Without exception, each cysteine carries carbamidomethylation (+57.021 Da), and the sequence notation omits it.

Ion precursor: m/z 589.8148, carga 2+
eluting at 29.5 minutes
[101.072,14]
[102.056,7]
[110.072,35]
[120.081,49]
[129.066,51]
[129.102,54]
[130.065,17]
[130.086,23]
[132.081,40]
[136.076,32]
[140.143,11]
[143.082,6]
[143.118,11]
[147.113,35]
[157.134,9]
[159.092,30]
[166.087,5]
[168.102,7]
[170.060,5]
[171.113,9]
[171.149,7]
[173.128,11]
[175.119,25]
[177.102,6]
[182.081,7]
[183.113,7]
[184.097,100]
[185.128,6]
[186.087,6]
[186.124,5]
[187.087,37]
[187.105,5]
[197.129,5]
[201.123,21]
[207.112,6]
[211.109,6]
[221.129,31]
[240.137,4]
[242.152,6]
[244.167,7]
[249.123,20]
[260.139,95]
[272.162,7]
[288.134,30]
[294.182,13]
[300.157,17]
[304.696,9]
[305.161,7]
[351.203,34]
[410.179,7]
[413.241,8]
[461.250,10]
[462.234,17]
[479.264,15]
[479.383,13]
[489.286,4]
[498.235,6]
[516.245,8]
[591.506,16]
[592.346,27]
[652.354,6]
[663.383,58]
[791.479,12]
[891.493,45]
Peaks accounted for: 147.11 y1; 294.18 y2; 351.20 y3; 479.26 y4; 240.14 y4^2; 592.35 y5; 663.38 y6; 891.49 y7; 288.13 b2; 516.25 b3; 129.10 y1-H2O; 130.09 y1-NH3; 461.25 y4-H2O; 462.23 y4-NH3; 498.24 b3-H2O; 260.14 a2; 413.24 internal K[Succinyl]AL; 101.07 Imm-Q; 120.08 Imm-F; 159.09 Imm-W
Putative peptide: TWK[Succinyl]ALQGFK - near certain, 99%
Elemental formula: C56H83N13O15; Calculated mass: 1177.6132 Da; Bond coverage: 7 of 8; Source protein: Sulfide:quinone oxidoreductase, mitochondrial (Sqor, Q9R112); Precursor neutral mass: 1177.615 Da

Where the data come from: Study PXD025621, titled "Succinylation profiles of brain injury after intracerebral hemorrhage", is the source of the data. The sample material stems from Mus musculus. Sample conditions: strain: C57BL/6; material: brain tissue; treatment: sham (saline injection); time: 3 days after surgery; extract: succinyllysine-enriched peptides. Digestion enzyme: trypsin. Peptides were fragmented with HCD and the spectra were recorded on Q Exactive HF.